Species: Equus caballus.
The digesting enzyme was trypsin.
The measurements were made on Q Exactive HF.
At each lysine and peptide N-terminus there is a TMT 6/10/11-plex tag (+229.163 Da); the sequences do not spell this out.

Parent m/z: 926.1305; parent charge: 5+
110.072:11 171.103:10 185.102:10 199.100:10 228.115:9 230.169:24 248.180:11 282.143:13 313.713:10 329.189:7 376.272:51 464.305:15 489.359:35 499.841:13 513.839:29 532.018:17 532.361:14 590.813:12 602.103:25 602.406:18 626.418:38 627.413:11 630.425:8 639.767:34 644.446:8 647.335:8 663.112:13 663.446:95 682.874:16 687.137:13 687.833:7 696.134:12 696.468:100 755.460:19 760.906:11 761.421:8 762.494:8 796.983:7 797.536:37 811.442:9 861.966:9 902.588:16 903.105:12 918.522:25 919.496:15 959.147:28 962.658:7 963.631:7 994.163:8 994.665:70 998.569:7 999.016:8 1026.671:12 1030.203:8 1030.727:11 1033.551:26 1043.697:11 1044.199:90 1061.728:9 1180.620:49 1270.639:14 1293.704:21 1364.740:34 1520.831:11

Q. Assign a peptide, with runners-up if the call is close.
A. GKPVSVPLKPLIAVPTTSGTGSETTGVAIFDYEHLK - 99%

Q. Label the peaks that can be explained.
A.
696.47: b14³⁺
663.45: b13³⁺
1044.20: b14²⁺
994.67: b13²⁺
376.27: y1
1180.62: y7
626.42: y3
797.54: b9²⁺
489.36: y2
1364.74: y9
639.77: b12³⁺
513.84: b6²⁺
959.15: b12²⁺
1033.55: y6
918.52: y5
230.17: whole tag
1293.70: y8
755.46: y4
682.87: y9²⁺
464.31: b5²⁺
1270.64: y22²⁺
1026.67: b6
590.81: y7²⁺
1520.83: y11
110.07: Imm-H
313.71: y3²⁺
861.97: y13²⁺
811.44: y12²⁺
644.45: b2
762.49: b16³⁺